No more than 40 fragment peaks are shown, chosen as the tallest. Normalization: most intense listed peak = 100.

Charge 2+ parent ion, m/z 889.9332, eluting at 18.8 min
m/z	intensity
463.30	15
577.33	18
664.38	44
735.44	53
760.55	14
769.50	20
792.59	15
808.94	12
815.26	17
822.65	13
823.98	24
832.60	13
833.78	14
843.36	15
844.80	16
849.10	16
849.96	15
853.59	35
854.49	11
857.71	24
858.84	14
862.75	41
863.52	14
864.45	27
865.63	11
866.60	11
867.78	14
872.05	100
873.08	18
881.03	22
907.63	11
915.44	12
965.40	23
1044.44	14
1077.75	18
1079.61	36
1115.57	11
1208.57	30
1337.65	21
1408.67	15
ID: LQEAEENTEASNSK(+229.16), confident
Chemical formula: C69[13C]4H120N19[15N]O31 | Calculated mass: 1777.8533 Da | Precursor mass error: -0.8 ppm | Backbone bonds with an ion: 11 of 13 | Taxon: Mus musculus | Measured neutral mass: 1777.852 Da
Identified fragments:
y2	463.30
y3	577.33
y4	664.38
y5	735.44
y6	864.45
y7	965.40
y8	1079.61
y9	1208.57
y10	1337.65
y11	1408.67
y12^2	769.50
b8	915.44
b9	1044.44
b10	1115.57
y12-H2O^2	760.55
prec-H2O^2	881.03
y6 13C	865.63

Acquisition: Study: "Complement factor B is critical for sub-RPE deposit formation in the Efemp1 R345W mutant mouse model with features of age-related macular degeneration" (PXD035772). Sample: Mus musculus. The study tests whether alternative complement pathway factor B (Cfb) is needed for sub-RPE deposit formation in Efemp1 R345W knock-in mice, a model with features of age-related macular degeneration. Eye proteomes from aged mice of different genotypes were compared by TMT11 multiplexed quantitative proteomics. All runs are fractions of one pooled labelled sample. Peptides were produced with trypsin as the protease. The spectra come from Orbitrap Fusion Lumos, and fragmentation was by CID. Fragment masses are of low resolution, good to about 0.5 m/z.